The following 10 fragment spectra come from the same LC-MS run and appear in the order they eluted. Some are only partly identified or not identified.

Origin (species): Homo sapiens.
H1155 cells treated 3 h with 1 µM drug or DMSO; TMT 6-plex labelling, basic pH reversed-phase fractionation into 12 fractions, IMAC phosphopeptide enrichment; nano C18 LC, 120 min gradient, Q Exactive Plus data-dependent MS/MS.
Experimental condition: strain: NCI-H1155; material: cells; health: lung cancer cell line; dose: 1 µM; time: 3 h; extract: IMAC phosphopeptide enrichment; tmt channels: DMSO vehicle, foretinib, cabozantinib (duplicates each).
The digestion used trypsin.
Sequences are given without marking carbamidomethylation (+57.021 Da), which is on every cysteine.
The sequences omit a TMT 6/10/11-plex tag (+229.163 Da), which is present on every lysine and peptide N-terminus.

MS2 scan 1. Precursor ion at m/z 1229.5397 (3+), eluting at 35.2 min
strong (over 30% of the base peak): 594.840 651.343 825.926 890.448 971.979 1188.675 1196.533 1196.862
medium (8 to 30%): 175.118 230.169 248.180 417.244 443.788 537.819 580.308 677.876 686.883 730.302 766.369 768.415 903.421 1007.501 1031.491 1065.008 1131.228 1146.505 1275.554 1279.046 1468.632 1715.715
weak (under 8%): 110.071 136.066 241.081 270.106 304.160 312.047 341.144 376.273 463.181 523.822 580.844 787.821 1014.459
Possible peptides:
1. GLKEGMNPSYDEYADS(+79.97)DEDQHDAYLER picked at isotope +1 | firm, 99%
Bond coverage: 20 of 26
Precursor neutral mass: 3685.597 Da (M+1 peak)
Fragment ions: y1 +R at 175.118 | y2 +E at 304.160 | y3 +L at 417.244 | y4 +Y at 580.308 | y5 +A at 651.343 | y6 +D at 766.369 | y7 +H at 903.421 | y8 +Q at 1031.491 | y9 +D at 1146.505 | y10 +E at 1275.554 | b4 2+ at 443.788 | b6 2+ +GM at 537.819 | b7 +N at 1188.675 | b7 2+ at 594.840 | b9 2+ +PS at 686.883 | b10 2+ +Y at 768.415 | b11 2+ +D at 825.926 | b12 2+ +E at 890.448 | b13 2+ +Y at 971.979 | b14 2+ +A at 1007.501 | b15 2+ +D at 1065.008 | y8-NH3 at 1014.459 | y12-H3PO4 2+ at 730.302 | y13-H3PO4 2+ at 787.821 | b9-H2O 2+ at 677.876 | prec-H3PO4 3+ at 1196.533 | PSYD internal at 463.181 | immonium H at 110.071 | whole tag at 230.169 | prec-H3PO4 3+ M+1 at 1196.862

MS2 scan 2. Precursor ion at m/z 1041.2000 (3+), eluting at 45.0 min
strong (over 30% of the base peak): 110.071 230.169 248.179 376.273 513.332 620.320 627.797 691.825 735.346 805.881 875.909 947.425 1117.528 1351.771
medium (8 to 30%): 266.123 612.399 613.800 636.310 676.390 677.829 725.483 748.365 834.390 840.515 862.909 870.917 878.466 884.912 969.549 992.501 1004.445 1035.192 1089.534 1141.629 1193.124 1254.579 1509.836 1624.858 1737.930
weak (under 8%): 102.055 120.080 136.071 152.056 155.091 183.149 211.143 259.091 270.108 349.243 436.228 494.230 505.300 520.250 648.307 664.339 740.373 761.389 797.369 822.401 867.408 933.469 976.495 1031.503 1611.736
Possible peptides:
1. FQDDPDGLHQLDGTPLTAEDIVHK picked at isotope +2 | firm, 99%
Bond coverage: 18 of 23
Precursor neutral mass: 3120.578 Da (M+2 peak)
Fragment ions: y1 +K at 376.273 | y2 +H at 513.332 | y3 +V at 612.399 | y4 +I at 725.483 | y5 +D at 840.515 | y6 +E at 969.549 | y8 +TA at 1141.629 | y10 +PL at 1351.771 | y10 2+ at 676.390 | y12 +GT at 1509.836 | y13 +D at 1624.858 | y20 2+ at 1193.124 | b3 +FQD at 620.320 | b4 +D at 735.346 | b6 +PD at 947.425 | b7 +G at 1004.445 | b8 +L at 1117.528 | b9 +H at 1254.579 | b9 2+ at 627.797 | b10 2+ +Q at 691.825 | b11 2+ +L at 748.365 | b12 2+ +D at 805.881 | b13 2+ +G at 834.390 | b14 2+ +T at 884.912 | b12-NH3 2+ at 797.369 | b14-H2O 2+ at 875.909 | b17-H2O 2+ at 1031.503 | a1 at 349.243 | a8 at 1089.534 | PL-CO internal at 183.149 | PL internal at 211.143 | HQ internal at 266.123 | PDG internal at 270.108 | GLHQ internal at 436.228 | HQLD internal at 494.230 | PDGLH internal at 520.250 | PDGLHQ internal at 648.307 | immonium E at 102.055 | immonium H at 110.071 | immonium F at 120.080 | whole tag at 230.169

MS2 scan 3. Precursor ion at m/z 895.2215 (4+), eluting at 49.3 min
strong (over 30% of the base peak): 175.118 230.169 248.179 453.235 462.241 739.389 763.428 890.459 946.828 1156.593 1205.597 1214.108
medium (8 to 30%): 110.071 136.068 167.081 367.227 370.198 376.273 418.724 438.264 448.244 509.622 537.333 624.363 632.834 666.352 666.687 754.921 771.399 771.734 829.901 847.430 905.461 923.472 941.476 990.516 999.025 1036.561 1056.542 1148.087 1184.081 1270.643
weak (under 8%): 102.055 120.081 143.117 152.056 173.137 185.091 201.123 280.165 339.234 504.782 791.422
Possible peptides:
1. HAVSDPSILDSLDLNEDEREVLINNINRR picked at isotope +2 | firm, 99%
Bond coverage: 14 of 28
Precursor neutral mass: 3576.857 Da (M+2 peak)
Fragment ions: y1 +R at 175.118 | y12 2+ at 763.428 | y16 2+ at 999.025 | y16 3+ at 666.352 | y17 2+ +D at 1056.542 | y19 2+ +SL at 1156.593 | y19 3+ at 771.399 | y20 2+ +D at 1214.108 | y21 2+ +L at 1270.643 | y21 3+ at 847.430 | b1 +H at 367.227 | b2 +A at 438.264 | b3 +V at 537.333 | b4 +S at 624.363 | b5 +D at 739.389 | b5 2+ at 370.198 | b6 2+ +P at 418.724 | b7 +S at 923.472 | b7 2+ at 462.241 | b8 +I at 1036.561 | b10 2+ +LD at 632.834 | y12-NH3 2+ at 754.921 | y16-NH3 2+ at 990.516 | y19-NH3 2+ at 1148.087 | y20-NH3 2+ at 1205.597 | b7-H2O at 905.461 | b7-H2O 2+ at 453.235 | a1 at 339.234 | prec-NH3 4+ at 890.459 | PS-H2O internal at 167.081 | PS internal at 185.091 | SI internal at 201.123 | immonium E at 102.055 | immonium H at 110.071 | whole tag at 230.169 | y16 3+ M+1 at 666.687 | y19 3+ M+1 at 771.734

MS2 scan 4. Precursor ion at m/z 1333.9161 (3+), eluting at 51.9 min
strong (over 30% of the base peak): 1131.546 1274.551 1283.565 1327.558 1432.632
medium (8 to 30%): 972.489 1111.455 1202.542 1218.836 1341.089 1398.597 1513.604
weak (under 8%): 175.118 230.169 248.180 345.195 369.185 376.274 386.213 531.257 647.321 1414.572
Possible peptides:
1. DGEGRIDDDDDERENFEITDWDLQNEFNPNR picked at isotope +2 | good, 90%
Bond coverage: 9 of 30
Precursor neutral mass: 3998.726 Da (M+2 peak)
Fragment ions: y1 +R at 175.118 | y3 +PN at 386.213 | y5 +FN at 647.321 | y9 at 1131.546 | y21 2+ at 1341.089 | y22 2+ +D at 1398.597 | b1 +D at 345.195 | b3 +GE at 531.257 | b7 at 972.489 | b9 +DD at 1202.542 | y3-NH3 at 369.185 | b11-H2O at 1414.572 | b20-H2O 2+ at 1274.551 | whole tag at 230.169

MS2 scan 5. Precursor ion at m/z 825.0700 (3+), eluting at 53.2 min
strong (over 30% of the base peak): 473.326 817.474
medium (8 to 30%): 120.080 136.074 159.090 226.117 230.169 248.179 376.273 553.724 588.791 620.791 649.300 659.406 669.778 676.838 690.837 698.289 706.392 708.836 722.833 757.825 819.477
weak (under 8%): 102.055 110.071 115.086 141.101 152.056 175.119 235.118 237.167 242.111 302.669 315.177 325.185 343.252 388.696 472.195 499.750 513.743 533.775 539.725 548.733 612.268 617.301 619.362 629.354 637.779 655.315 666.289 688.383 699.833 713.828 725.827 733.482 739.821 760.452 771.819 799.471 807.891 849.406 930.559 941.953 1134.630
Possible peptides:
1. RSSS(+79.97)M(+15.99)SYVDGFIGTWPK picked at isotope +1 | tentative, 50%
2. RSS(+79.97)SM(+15.99)SYVDGFIGTWPK picked at isotope +1 | speculative, 25%
3. RS(+79.97)SSM(+15.99)SYVDGFIGTWPK picked at isotope +1 | speculative, 25%
Precursor neutral mass: 2472.188 Da (M+1 peak)
Fragment ions, taking the likeliest candidate: y1 +K at 376.273 | y2 +P at 473.326 | y2 2+ at 237.167 | y3 +W at 659.406 | y4 +T at 760.452 | y5 +G at 817.474 | y6 +I at 930.559 | b8 2+ at 612.268 | b9 2+ +D at 669.778 | b10 2+ +G at 698.289 | b11 2+ +F at 771.819 | y5-H2O at 799.471 | b4-H3PO4 at 629.354 | b4-H3PO4 2+ at 315.177 | b5-H3PO4 2+ at 388.696 | b6-H2O 2+ at 472.195 | b7-H3PO4 2+ at 513.743 | b7-H2O 2+ at 553.724 | b9-H3PO4 2+ at 620.791 | b10-H3PO4 2+ at 649.300 | b11-H3PO4 2+ at 722.833 | b13-H3PO4 2+ at 807.891 | immonium F at 120.080 | immonium Y at 136.074 | immonium W at 159.090 | whole tag at 230.169

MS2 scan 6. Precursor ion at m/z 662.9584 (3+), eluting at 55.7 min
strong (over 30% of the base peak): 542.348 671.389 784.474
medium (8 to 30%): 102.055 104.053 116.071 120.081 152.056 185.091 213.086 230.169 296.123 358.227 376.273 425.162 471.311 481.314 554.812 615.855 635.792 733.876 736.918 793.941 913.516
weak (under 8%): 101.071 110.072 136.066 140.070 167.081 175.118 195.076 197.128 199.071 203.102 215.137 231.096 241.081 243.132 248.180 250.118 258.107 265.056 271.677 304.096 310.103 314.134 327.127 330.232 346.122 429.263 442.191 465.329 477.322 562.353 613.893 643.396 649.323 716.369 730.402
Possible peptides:
1. QLAELET(+79.97)EDGMQESP picked at isotope +1 | fair, 65%
2. QLAELETEDGMQES(+79.97)P picked at isotope +1 | speculative, 35%
Precursor neutral mass: 1985.853 Da (M+1 peak)
Fragment ions, taking the likeliest candidate: y1 +P at 116.071 | y2 +S at 203.102 | b1 +Q at 358.227 | b2 +L at 471.311 | b3 +A at 542.348 | b4 +E at 671.389 | b5 +L at 784.474 | b6 +E at 913.516 | y2-H2O at 185.091 | y3-H2O at 314.134 | y4-H2O at 442.191 | a1 at 330.232 | a4 at 643.396 | EL-CO internal at 215.137 | EL internal at 243.132 | QE internal at 258.107 | DGM internal at 304.096 | immonium Q at 101.071 | immonium E at 102.055 | immonium M at 104.053 | whole tag at 230.169

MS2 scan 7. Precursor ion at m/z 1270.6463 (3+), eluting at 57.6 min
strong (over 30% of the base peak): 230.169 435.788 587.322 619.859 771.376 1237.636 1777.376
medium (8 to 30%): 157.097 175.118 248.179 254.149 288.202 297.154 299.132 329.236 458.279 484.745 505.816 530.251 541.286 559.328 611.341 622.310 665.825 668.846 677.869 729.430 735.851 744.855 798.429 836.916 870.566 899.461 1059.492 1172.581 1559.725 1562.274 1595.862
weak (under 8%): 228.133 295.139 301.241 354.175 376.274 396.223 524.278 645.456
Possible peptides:
1. VEEPSQCLASGTAISELIIEDNNAS(+79.97)PQKLR picked at isotope +2 | good, 90%
Bond coverage: 11 of 29
Precursor neutral mass: 3808.917 Da (M+2 peak)
Fragment ions: y1 +R at 175.118 | y2 +L at 288.202 | y3 +K at 645.456 | y5 +PQ at 870.566 | y5 2+ at 435.788 | y9 2+ at 668.846 | b1 +V at 329.236 | b2 +E at 458.279 | b3 +E at 587.322 | b6 +PSQ at 899.461 | b7 +C at 1059.492 | b8 +L at 1172.581 | y7-H3PO4 2+ at 505.816 | y9-H3PO4 2+ at 619.859 | y12-H3PO4 at 1595.862 | y12-H3PO4 2+ at 798.429 | a1 at 301.241 | a3 at 559.328 | whole tag at 230.169

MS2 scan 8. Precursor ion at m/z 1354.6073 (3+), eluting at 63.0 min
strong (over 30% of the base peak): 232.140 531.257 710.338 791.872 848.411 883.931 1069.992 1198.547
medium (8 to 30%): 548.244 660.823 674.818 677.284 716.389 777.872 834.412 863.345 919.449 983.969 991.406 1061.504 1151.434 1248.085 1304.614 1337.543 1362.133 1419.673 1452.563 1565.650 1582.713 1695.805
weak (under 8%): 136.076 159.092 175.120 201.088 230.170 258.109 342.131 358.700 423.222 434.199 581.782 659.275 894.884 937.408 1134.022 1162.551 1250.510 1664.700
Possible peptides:
1. NTRDETDTWAYIAAEGDQEVLDSVCQADENSDGR picked at isotope +2 | firm, 99%
Bond coverage: 26 of 33
Precursor neutral mass: 4060.800 Da (M+2 peak)
Fragment ions: y1 +R at 175.120 | y2 +G at 232.140 | y4 +SD at 434.199 | y5 +N at 548.244 | y6 +E at 677.284 | y8 +AD at 863.345 | y9 +Q at 991.406 | y10 +C at 1151.434 | y11 +V at 1250.510 | y12 +S at 1337.543 | y13 +D at 1452.563 | y14 +L at 1565.650 | y15 +V at 1664.700 | b4 at 716.389 | b4 2+ at 358.700 | b5 2+ +E at 423.222 | b7 +TD at 1061.504 | b7 2+ at 531.257 | b8 +T at 1162.551 | b8 2+ at 581.782 | b9 2+ +W at 674.818 | b10 +A at 1419.673 | b10 2+ at 710.338 | b11 +Y at 1582.713 | b11 2+ at 791.872 | b12 +I at 1695.805 | b12 2+ at 848.411 | b13 2+ +A at 883.931 | b14 2+ +A at 919.449 | b15 2+ +E at 983.969 | b17 2+ +GD at 1069.992 | b18 2+ +Q at 1134.022 | b19 2+ +E at 1198.547 | b20 2+ +V at 1248.085 | b21 2+ +L at 1304.614 | b22 2+ +D at 1362.133 | y6-H2O at 659.275 | AE internal at 201.088 | QE internal at 258.109 | immonium Y at 136.076 | immonium W at 159.092 | whole tag at 230.170

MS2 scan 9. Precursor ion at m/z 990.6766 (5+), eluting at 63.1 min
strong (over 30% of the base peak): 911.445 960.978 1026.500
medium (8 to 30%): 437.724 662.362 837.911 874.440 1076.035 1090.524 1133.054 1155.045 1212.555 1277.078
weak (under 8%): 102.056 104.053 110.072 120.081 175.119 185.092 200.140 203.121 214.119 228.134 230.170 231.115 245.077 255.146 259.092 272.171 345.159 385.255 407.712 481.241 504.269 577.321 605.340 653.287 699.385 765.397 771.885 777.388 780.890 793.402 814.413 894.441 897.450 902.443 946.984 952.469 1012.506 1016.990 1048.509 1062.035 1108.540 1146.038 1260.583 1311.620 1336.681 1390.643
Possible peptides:
1. FAESTEISELSHNFVM(+15.99)VNLEDEEEPKDEDFSPDGGYIPR picked at isotope +3 | good, 95%
Bond coverage: 22 of 38
Precursor neutral mass: 4948.347 Da (M+3 peak)
Fragment ions: y1 +R at 175.119 | y2 +P at 272.171 | y3 +I at 385.255 | y5 +GY at 605.340 | y6 +G at 662.362 | y7 +D at 777.388 | y8 +P at 874.440 | y8 2+ at 437.724 | y9 2+ +S at 481.241 | y10 +F at 1108.540 | y17 2+ at 1090.524 | y18 2+ +E at 1155.045 | y19 2+ +D at 1212.555 | y20 2+ +E at 1277.078 | y22 2+ +NL at 1390.643 | b3 +FAE at 577.321 | b5 +ST at 765.397 | b6 +E at 894.441 | b10 at 1336.681 | b12 2+ +SH at 780.890 | b13 2+ +N at 837.911 | b14 2+ +F at 911.445 | b15 2+ +V at 960.978 | y2-NH3 at 255.146 | y16-H2O 2+ at 1016.990 | y18-H2O 2+ at 1146.038 | b12-H2O 2+ at 771.885 | b14-H2O 2+ at 902.443 | b15-NH3 2+ at 952.469 | SP internal at 185.092 | NL-CO internal at 200.140 | VN internal at 214.119 | NL internal at 228.134 | ED internal at 245.077 | EE internal at 259.092 | EPKD internal at 699.385 | PKDED internal at 814.413 | immonium E at 102.056 | immonium M at 104.053 | immonium H at 110.072 | immonium F at 120.081 | whole tag at 230.170

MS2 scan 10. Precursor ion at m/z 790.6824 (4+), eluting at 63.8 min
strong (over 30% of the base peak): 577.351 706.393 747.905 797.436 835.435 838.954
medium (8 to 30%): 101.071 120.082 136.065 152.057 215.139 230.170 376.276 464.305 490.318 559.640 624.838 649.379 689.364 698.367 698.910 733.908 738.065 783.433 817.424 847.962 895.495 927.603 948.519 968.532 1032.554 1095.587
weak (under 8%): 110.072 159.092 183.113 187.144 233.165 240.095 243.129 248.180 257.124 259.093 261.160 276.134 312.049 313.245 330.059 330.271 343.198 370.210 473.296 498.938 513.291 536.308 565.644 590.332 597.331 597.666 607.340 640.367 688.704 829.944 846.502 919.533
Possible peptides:
1. IKTGS(+79.97)PGSEVVTLQQFLEESNK picked at isotope +1 | good, 90%
2. IKT(+79.97)GSPGSEVVTLQQFLEESNK picked at isotope +1 | speculative, 5%
Bond coverage: 14 of 21
Precursor neutral mass: 3158.700 Da (M+1 peak)
Fragment ions, taking the likeliest candidate: y1 +K at 376.276 | y2 +N at 490.318 | y3 +S at 577.351 | y4 +E at 706.393 | y5 +E at 835.435 | y6 +L at 948.519 | y7 +F at 1095.587 | b5 2+ at 513.291 | b7 2+ +PG at 590.332 | b9 2+ +SE at 698.367 | b10 2+ +V at 747.905 | b11 2+ +V at 797.436 | b12 2+ +T at 847.962 | b14 2+ +LQ at 968.532 | b15 2+ +Q at 1032.554 | y2-NH3 at 473.296 | y4-NH3 at 689.364 | y5-H2O at 817.424 | b5-H3PO4 at 927.603 | b5-H3PO4 2+ at 464.305 | b8-H2O 2+ at 624.838 | b9-H3PO4 2+ at 649.379 | b10-H3PO4 2+ at 698.910 | b12-H2O 2+ at 838.954 | b13-H2O 2+ at 895.495 | TL-CO internal at 187.144 | TL internal at 215.139 | FL-CO internal at 233.165 | QQ internal at 257.124 | EE internal at 259.093 | FL internal at 261.160 | QF internal at 276.134 | TLQ internal at 343.198 | LQQ internal at 370.210 | immonium Q at 101.071 | immonium F at 120.082 | whole tag at 230.170